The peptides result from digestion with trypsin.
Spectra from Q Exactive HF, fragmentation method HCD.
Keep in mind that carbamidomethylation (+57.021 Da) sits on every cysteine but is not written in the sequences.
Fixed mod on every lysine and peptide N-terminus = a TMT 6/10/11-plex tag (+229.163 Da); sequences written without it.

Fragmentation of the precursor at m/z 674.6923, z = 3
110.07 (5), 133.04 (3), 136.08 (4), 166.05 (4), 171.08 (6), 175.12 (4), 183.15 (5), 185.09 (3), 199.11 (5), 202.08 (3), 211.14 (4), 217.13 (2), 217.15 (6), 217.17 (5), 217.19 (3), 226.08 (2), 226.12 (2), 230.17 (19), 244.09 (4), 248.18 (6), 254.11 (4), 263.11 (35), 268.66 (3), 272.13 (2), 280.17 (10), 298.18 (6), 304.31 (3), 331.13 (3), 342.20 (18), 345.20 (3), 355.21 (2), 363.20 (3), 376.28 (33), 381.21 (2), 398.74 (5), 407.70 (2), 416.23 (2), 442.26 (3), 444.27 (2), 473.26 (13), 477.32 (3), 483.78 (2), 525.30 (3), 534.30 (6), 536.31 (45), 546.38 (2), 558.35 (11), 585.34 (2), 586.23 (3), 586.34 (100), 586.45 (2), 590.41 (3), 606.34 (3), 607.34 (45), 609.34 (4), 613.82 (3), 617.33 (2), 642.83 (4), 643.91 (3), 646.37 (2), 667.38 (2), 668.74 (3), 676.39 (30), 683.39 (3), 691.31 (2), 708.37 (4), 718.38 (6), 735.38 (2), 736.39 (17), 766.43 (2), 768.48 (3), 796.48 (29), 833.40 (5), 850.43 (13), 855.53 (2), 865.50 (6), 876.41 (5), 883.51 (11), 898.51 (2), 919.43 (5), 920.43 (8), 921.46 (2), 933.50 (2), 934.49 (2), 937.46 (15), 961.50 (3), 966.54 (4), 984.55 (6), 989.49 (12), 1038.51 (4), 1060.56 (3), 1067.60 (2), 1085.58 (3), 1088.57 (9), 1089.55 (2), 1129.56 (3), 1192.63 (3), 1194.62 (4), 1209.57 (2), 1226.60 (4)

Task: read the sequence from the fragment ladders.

The precursor's neutral mass is 2021.055 Da, given m/z 674.6923 and charge 3+.

y-ion ladder, read starting at the C-terminus, from H2O plus a proton (19.018):
y1 376.28: +357.26 = K(+229.16)
y2 536.31: +160.03 = C(+57.02)
y3 607.34: +71.03 = A
y4 736.39: +129.05 = E
y5 850.43: +114.04 = N
y6 937.46: +87.03 = S
y7 1038.51: +101.05 = T
y9 1226.60: +188.09 = a gap that could be S + T
Remainder from the last y ion to MH+: 795.46 = a gap of unknown composition

b ions read from the N-terminal end; the starting point is a proton (1.007):
b1 345.20: +344.19 = D with the terminal +229.16
b2 416.23: +71.03 = A
b3 473.26: +57.03 = G
b4 586.34: +113.08 = L/I
b5 683.39: +97.05 = P
b6 796.48: +113.09 = L/I
b7 883.51: +87.03 = S
b8 984.55: +101.04 = T

The matching peptide is DAGLPLSTTSNEACK; 2021.051 Da is its calculated mass. Note that the steps do not separate L from I.

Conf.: 0.99
Ion assignments: 586.34 b4; 607.34 y3; 536.31 y2; 376.28 y1; 796.48 b6; 230.17 intact tag; 736.39 y4; 937.46 y6; 473.26 b3; 850.43 y5; 558.35 a4; 883.51 b7; 280.17 int. PLS-H2O; 920.43 y6-NH3; 718.38 y4-H2O; 298.18 int. PLS; 865.50 b7-H2O; 984.55 b8; 833.40 y5-NH3; 183.15 int. LP-CO; 1038.51 y7; 966.54 b8-H2O; 1226.60 y9; 244.09 int. NE; 211.14 int. LP; 268.66 y2++; 768.48 a6; 345.20 b1; 683.39 b5; 202.08 int. SN; 133.04 imm. C(cam); 226.08 int. NE-H2O; 1209.57 y9-NH3; 1067.60 b9-H2O; 416.23 b2